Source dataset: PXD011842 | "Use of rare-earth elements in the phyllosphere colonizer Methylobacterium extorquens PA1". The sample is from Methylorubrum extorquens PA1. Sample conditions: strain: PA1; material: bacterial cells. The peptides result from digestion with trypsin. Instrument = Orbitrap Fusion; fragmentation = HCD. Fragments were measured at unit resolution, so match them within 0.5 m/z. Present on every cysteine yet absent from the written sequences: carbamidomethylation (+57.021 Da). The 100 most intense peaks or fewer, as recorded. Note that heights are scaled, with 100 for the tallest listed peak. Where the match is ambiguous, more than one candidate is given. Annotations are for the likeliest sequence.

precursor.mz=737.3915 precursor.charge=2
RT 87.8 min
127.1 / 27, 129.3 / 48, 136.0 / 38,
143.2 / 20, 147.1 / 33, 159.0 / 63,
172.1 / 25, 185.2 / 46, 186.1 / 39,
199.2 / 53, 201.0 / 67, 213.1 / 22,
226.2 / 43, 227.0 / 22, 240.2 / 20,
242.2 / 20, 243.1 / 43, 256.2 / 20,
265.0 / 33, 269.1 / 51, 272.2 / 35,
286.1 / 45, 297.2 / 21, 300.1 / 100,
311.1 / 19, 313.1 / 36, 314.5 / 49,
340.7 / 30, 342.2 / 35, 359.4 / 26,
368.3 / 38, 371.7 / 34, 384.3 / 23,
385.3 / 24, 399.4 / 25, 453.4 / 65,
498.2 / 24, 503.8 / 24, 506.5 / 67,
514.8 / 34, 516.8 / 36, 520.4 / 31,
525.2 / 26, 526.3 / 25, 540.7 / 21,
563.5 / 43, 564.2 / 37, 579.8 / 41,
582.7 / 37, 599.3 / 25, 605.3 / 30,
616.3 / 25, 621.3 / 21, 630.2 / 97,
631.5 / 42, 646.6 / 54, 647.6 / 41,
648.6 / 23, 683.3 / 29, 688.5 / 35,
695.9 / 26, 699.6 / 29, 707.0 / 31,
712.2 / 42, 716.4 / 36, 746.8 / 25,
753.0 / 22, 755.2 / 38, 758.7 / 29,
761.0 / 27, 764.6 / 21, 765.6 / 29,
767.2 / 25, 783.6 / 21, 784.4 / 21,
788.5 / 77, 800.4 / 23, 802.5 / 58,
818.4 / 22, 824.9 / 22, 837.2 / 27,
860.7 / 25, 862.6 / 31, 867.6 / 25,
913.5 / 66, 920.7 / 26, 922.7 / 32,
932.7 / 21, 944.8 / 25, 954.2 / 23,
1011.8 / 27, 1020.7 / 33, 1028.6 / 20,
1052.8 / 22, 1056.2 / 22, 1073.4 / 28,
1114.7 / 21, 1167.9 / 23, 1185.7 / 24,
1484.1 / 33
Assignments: 129.3 b2, 243.1 b3, 297.2 b4-NH3, 314.5 b4, 359.4 y3, 368.3 b5-NH3, 385.3 b5, 498.2 b6, 506.5 y4, 605.3 y5
Top hit: AGNAALEEIVM[Oxidation]AIR, probability 90%
Modifications: oxidation on M11 | Theoretical neutral mass: 1472.7657 Da | Cleavages seen: 8 of 13 | From protein: 2-isopropylmalate synthase (leuA, A0A2N9AQT8) | Location: 243-256 | Protein's organism: Methylorubrum extorquens